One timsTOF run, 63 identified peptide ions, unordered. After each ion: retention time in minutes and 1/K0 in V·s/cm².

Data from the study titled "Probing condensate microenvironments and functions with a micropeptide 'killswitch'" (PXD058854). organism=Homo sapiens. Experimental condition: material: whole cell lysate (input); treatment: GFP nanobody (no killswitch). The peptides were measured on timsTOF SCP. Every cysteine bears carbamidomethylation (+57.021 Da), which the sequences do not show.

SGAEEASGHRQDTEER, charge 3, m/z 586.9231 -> 1/K0 0.844, RT 10.5 min
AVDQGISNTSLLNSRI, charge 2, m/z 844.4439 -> 1/K0 1.081, RT 39.2 min
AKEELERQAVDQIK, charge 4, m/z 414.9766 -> 1/K0 0.778, RT 19.0 min
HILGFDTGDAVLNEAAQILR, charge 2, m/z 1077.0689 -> 1/K0 1.238, RT 60.2 min
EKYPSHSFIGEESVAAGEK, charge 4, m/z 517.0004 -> 1/K0 0.845, RT 24.1 min
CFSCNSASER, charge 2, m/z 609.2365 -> 1/K0 0.878, RT 20.1 min
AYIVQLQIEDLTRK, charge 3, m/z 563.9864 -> 1/K0 0.827, RT 43.8 min
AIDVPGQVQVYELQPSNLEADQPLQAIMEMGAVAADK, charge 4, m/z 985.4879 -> 1/K0 1.174, RT 62.9 min
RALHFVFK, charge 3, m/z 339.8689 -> 1/K0 0.707, RT 25.0 min
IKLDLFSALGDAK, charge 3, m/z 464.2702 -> 1/K0 0.746, RT 48.4 min
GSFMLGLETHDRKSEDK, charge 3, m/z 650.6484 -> 1/K0 0.884, RT 25.9 min
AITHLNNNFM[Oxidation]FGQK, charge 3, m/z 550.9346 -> 1/K0 0.767, RT 34.1 min
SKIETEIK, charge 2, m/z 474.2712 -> 1/K0 0.842, RT 13.5 min
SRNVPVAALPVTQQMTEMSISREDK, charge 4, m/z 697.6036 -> 1/K0 0.957, RT 39.8 min
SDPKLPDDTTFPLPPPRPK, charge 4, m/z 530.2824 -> 1/K0 0.801, RT 36.0 min
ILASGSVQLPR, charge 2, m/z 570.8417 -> 1/K0 0.927, RT 28.8 min
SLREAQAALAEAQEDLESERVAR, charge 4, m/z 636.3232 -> 1/K0 0.893, RT 42.7 min
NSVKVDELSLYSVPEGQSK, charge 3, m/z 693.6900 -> 1/K0 0.982, RT 35.4 min
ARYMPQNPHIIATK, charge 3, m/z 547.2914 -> 1/K0 0.854, RT 21.7 min
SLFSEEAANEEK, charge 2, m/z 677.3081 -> 1/K0 0.927, RT 25.4 min
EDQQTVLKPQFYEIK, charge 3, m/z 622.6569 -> 1/K0 0.906, RT 36.0 min
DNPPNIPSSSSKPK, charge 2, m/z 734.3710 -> 1/K0 1.013, RT 14.3 min
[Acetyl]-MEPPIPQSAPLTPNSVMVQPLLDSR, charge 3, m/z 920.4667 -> 1/K0 1.030, RT 60.5 min
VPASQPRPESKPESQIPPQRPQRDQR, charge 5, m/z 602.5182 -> 1/K0 0.922, RT 13.6 min
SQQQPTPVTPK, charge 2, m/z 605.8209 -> 1/K0 0.903, RT 14.0 min
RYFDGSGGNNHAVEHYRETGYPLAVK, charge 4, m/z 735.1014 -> 1/K0 0.974, RT 26.0 min
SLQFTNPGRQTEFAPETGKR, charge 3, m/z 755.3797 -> 1/K0 0.983, RT 28.2 min
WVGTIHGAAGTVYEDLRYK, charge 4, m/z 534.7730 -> 1/K0 0.879, RT 36.9 min
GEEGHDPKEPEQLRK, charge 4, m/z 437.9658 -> 1/K0 0.732, RT 11.4 min
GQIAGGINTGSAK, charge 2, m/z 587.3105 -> 1/K0 0.893, RT 16.8 min
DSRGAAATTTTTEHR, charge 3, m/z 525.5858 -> 1/K0 0.845, RT 10.8 min
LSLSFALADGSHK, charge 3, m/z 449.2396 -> 1/K0 0.776, RT 39.2 min
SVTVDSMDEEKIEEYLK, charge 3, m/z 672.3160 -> 1/K0 0.920, RT 41.1 min
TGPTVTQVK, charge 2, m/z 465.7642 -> 1/K0 0.793, RT 14.6 min
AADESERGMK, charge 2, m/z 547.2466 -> 1/K0 0.860, RT 10.6 min
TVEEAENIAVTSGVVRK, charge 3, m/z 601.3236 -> 1/K0 0.904, RT 28.8 min
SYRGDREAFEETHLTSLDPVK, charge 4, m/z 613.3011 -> 1/K0 0.906, RT 31.8 min
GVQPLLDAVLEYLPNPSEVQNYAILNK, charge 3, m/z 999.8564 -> 1/K0 1.076, RT 63.9 min
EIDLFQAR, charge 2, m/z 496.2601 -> 1/K0 0.827, RT 36.2 min
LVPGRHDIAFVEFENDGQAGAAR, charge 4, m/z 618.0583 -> 1/K0 0.922, RT 35.5 min
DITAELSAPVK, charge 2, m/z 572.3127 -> 1/K0 0.881, RT 34.1 min
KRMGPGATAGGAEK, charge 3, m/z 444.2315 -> 1/K0 0.756, RT 10.7 min
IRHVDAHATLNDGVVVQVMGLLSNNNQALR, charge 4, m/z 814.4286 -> 1/K0 0.948, RT 53.2 min
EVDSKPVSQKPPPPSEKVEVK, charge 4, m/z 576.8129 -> 1/K0 0.886, RT 15.7 min
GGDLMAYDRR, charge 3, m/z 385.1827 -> 1/K0 0.715, RT 18.4 min
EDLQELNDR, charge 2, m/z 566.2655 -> 1/K0 0.886, RT 19.1 min
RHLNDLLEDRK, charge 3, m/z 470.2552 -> 1/K0 0.758, RT 17.6 min
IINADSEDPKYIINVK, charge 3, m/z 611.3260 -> 1/K0 0.899, RT 33.6 min
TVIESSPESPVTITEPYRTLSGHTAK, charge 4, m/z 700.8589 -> 1/K0 0.948, RT 36.1 min
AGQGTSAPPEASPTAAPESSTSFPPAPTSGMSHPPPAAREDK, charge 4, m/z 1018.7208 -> 1/K0 1.103, RT 30.0 min
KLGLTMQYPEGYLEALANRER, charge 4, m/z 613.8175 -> 1/K0 0.884, RT 46.5 min
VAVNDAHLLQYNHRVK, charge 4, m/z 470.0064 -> 1/K0 0.783, RT 22.3 min
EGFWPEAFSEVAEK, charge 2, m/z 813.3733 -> 1/K0 1.052, RT 49.3 min
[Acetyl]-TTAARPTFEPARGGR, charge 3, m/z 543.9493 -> 1/K0 0.872, RT 19.6 min
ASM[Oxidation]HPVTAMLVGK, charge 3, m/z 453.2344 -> 1/K0 0.824, RT 31.4 min
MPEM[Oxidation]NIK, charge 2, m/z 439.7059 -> 1/K0 0.770, RT 24.1 min
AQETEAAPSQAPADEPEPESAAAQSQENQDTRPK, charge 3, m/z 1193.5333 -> 1/K0 1.112, RT 19.2 min
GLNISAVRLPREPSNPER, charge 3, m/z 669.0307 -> 1/K0 0.901, RT 33.1 min
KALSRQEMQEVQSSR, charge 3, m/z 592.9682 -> 1/K0 0.836, RT 13.7 min
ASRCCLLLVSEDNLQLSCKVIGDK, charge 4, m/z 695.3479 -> 1/K0 1.001, RT 43.6 min
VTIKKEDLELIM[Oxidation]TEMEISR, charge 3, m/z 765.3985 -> 1/K0 0.934, RT 48.4 min
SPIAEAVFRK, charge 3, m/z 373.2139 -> 1/K0 0.709, RT 26.6 min
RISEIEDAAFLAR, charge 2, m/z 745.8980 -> 1/K0 1.035, RT 36.0 min